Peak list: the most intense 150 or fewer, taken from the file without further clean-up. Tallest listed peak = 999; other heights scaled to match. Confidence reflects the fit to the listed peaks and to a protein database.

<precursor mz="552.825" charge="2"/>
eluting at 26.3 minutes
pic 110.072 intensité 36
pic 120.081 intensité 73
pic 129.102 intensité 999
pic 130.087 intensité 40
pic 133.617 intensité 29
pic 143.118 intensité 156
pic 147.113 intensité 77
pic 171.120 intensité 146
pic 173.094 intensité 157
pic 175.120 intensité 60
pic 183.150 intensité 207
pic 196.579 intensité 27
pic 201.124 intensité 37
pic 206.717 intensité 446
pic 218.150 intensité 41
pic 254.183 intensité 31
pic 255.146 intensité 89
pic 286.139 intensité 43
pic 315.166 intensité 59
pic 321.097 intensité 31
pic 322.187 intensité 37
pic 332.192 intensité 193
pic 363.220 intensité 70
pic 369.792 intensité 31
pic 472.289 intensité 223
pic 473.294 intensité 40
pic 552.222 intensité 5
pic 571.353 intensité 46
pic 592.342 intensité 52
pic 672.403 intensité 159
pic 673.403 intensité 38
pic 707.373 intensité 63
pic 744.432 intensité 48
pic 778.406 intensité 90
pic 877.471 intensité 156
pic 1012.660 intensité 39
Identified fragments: 120.081 -> F immonium; 129.102 -> y1-H2O; 130.087 -> y1-NH3; 147.113 -> y1; 201.124 -> y2-NH3; 218.150 -> y2; 286.139 -> int VAD; 315.166 -> y3-NH3; 332.192 -> y3; 592.342 -> y5; 707.373 -> y6; 778.406 -> y7; 877.471 -> y8
Peptide: KVVADFINAK
Confidence in the match: confident, 99%
PTMs: none
Molecular formula: C51H85N13O14
Calculated monoisotopic mass: 1103.6339 Da
Explained intensity: 47%
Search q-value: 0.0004
Protein: cysteine desulfurase (PF0164, Q8U4C4)
Residues whose order the peaks leave open: K1-V2, F6-I7

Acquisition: Sample: Pyrococcus furiosus. Sample details: strain: HisOnly; material: His-tag affinity eluate from cell lysate; genotype: plasmid expressing 6xHis-tag only; treatment: pulldown bait: His-tag only (control); time: 12 hours growth; medium: half-strength SME with yeast extract, peptone, pyruvate; setting: 95 °C, anaerobic. The digest was prepared with trypsin. Note that the instrument was Q Exactive HF.